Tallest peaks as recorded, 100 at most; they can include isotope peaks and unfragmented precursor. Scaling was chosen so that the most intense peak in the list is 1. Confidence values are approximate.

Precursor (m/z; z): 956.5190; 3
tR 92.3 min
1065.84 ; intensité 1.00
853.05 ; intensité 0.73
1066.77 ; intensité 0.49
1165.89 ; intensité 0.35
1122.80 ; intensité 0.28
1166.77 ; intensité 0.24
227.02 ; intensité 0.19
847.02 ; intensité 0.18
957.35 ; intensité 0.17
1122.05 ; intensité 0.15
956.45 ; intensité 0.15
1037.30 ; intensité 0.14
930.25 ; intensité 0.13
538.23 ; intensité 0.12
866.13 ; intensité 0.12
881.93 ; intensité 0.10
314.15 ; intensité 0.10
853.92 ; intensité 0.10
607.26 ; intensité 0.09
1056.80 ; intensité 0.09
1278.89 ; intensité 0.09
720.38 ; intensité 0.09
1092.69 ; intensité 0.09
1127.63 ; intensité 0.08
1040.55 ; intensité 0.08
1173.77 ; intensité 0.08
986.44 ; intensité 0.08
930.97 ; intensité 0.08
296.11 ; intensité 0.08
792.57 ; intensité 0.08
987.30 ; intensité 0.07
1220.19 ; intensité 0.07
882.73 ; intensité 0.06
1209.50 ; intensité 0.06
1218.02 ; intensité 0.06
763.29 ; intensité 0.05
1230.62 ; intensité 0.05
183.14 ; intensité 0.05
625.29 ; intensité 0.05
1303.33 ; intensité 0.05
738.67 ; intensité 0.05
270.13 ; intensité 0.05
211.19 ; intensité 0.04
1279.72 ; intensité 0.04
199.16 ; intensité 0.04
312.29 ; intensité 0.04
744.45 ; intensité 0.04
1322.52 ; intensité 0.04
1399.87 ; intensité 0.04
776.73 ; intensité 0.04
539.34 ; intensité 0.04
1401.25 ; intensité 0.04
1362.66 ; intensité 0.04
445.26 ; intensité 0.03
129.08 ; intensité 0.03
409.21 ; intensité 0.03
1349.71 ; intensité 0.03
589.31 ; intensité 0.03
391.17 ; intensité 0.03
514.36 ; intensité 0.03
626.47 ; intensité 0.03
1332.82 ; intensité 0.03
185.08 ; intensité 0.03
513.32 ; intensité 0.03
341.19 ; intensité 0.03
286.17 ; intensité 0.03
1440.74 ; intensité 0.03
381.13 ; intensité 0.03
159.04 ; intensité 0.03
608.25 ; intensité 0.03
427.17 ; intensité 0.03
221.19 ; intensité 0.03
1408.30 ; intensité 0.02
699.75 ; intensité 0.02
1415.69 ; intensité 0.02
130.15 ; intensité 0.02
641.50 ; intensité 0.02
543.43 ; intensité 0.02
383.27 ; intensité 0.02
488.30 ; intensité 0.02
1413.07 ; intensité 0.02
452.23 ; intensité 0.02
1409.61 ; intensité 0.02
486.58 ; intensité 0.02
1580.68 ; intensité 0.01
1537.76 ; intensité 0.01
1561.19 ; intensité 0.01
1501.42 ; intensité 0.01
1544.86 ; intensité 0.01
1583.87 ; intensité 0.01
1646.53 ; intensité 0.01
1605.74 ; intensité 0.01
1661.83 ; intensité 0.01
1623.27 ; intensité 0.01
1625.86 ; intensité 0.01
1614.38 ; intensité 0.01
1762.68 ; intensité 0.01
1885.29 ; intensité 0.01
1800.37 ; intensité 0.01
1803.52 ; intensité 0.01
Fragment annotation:
mz,ion
513.32,y5
641.50,y6 +K
514.36,y9^2 +KEE
699.75,y13^2
866.13,y16^2 +FGE
930.25,y17^2 +Q
986.44,y18^2 +L
1037.30,y19^2 +T
1065.84,y20^2 +G
1122.05,y21^2 +L
1165.89,y22^2 +S
1278.89,y24^2 +PE
853.05,y24^3
1322.52,y25^2 +S
881.93,y25^3
312.29,b3 +[-17.0265]-QLS
409.21,b4 +P
538.23,b5 +E
625.29,b6 +S
129.08,y1-H2O
341.19,y3-H2O
1056.80,y20-H2O^2
847.02,y24-H2O^3
391.17,b4-H2O
607.26,b6-H2O
720.38,b7-H2O
1040.55,b20-H2O^2
539.34,b5 13C
Sequences that fit: {"[-17.0265]-QLSPESLGTLQFGELSLGKEEKGPLVK": "99%"}
Mods: cyclisation to pyroglutamate on the N-terminus | Theoretical neutral mass: 2866.5328 Da | Precursor error: +0.8 ppm | Backbone bonds with an ion: 14 of 26 | Protein match: Microtubule-associated protein 1A (Map1a, Q9QYR6) | Position in protein: 1203-1229 | Protein's organism: Mus musculus | Measured neutral mass: 2866.535 Da | Residues the ladder does not order: Q1-L2, F12-E14, L15-G18, K19-E21, G23-K27

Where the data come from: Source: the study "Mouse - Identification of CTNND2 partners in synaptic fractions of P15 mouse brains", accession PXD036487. Sample from Mus musculus. Sample details: strain: Swiss; material: brain synaptic membrane fraction; time: postnatal day 15. Proteolysis: trypsin. The measurements used Orbitrap Fusion as the mass spectrometer and HCD for fragmentation. Fragment masses are of low resolution, good to about 0.5 m/z.